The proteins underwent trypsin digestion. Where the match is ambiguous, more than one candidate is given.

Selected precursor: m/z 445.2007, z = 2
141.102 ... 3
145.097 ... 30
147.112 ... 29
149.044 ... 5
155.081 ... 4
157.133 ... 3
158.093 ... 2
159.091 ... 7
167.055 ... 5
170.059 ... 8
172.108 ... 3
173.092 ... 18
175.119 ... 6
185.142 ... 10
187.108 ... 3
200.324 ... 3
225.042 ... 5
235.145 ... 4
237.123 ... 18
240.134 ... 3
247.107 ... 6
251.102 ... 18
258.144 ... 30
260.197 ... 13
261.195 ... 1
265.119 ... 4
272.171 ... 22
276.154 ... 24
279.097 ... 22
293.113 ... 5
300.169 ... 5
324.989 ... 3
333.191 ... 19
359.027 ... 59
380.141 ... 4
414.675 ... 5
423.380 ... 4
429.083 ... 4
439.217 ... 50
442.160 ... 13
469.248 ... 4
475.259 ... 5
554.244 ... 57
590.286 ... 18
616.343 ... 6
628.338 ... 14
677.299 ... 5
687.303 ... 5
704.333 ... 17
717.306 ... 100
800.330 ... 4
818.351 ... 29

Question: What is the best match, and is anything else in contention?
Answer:
- ATYDYEK [almost certain]

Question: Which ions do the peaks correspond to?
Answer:
| m/z | ion |
|---|---|
| 717.306 | y5 |
| 554.244 | y4 |
| 439.217 | y3 |
| 145.097 | a2 |
| 258.144 | y2-H2O |
| 818.351 | y6 |
| 147.112 | y1 |
| 276.154 | y2 |
| 279.097 | int(YD) |
| 251.102 | int(YD-CO) |
| 237.123 | int(TY-CO) |
| 173.092 | b2 |
| 442.160 | int(YDY) |
| 247.107 | int(TY-H2O) |
| 293.113 | int(YE) |
| 265.119 | int(TY) |
| 380.141 | int(TYD) |
| 155.081 | b2-H2O |

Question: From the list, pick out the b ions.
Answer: b2.